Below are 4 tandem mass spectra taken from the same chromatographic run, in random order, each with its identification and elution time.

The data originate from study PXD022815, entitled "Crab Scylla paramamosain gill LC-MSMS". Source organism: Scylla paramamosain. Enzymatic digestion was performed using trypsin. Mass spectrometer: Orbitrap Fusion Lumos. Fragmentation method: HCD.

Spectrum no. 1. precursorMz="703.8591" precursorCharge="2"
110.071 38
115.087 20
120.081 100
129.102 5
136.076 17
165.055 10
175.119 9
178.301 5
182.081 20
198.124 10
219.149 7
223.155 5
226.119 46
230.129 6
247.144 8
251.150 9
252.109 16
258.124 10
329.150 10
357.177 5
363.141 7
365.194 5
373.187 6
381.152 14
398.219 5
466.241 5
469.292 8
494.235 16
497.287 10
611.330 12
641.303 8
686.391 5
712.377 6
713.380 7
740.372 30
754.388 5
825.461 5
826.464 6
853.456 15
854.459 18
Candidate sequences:
1) VFLHNELPQFY (high)
Identified fragments: 120.081 immonium F, 226.119 int PQ, 110.071 immonium H, 740.372 b6, 182.081 y1, 136.076 immonium Y, 494.235 int LHNE, 252.109 int HN, 853.456 b7, 381.152 int HNE, 611.330 b5, 497.287 b4, 198.124 int PQ-28, 329.150 y2, 251.150 int LH, 469.292 a4, 247.144 b2, 219.149 a2, 363.141 int HNE-18, 712.377 a6, 373.187 int PQF, 357.177 int NEL, 365.194 int LHN, 223.155 int LH-28, 825.461 a7, 398.219 int FLH
Recorded at 49.9 min

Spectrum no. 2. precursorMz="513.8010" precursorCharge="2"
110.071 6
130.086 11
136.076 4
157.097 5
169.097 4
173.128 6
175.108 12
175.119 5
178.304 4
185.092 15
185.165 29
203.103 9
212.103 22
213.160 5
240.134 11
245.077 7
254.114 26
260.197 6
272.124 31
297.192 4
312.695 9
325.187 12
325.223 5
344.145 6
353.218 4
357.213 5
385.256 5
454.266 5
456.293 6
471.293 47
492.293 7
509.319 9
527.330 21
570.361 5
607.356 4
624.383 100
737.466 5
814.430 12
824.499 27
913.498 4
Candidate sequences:
1) TTSIPAAIRP (high)
Identified fragments: 624.383 y6, 272.124 b3-18, 824.499 y8, 527.330 y5, 185.092 b2-18, 175.108 a2, 240.134 int PAA, 312.695 y6^2, 203.103 b2, 509.319 int PAAIR, 456.293 y4, 385.256 y3, 737.466 y7, 353.218 int IPAA, 169.097 int PA, 607.356 y6-17
Recorded at 26.4 min

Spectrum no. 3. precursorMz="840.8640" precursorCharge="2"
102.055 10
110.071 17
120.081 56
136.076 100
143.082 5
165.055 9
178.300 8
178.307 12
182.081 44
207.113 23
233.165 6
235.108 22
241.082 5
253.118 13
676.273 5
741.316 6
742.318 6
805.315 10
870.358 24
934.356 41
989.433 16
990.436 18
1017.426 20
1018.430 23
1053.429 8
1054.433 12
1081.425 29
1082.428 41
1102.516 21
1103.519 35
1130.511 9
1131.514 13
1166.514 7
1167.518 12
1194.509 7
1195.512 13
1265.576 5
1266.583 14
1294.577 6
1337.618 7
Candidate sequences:
1) ERM(+15.99)NEEEFIYAAY (high)
Identified fragments: 136.076 immonium Y, 120.081 immonium F, 182.081 y1, 934.356 b7, 1081.425 b8, 870.358 b7-64, 1018.430 b8-64 13C, 235.108 y2-18, 1017.426 b8-64, 253.118 y2, 1131.514 b9-64 13C, 102.055 a1, 805.315 b6, 1130.511 b9-64, 1053.429 a8, 1166.514 a9, 1194.509 b9, 741.316 b12-18^2, 143.082 int AA, 676.273 b5
Recorded at 40.0 min

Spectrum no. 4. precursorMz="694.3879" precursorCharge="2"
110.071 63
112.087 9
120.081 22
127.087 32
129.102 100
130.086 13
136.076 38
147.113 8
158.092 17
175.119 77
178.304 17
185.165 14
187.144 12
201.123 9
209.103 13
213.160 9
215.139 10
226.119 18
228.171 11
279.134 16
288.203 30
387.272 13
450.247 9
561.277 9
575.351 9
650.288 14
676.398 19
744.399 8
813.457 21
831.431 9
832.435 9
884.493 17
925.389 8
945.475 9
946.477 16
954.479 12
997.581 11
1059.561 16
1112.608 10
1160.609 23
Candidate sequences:
1) KFDLAHTSVLTR (high)
Identified fragments: 175.119 y1, 110.071 immonium H, 120.081 immonium F, 813.457 y7, 676.398 y6, 884.493 y8, 158.092 y1-17, 997.581 y9, 1112.608 b10, 575.351 y5, 112.087 immonium R-17
Recorded at 23.9 min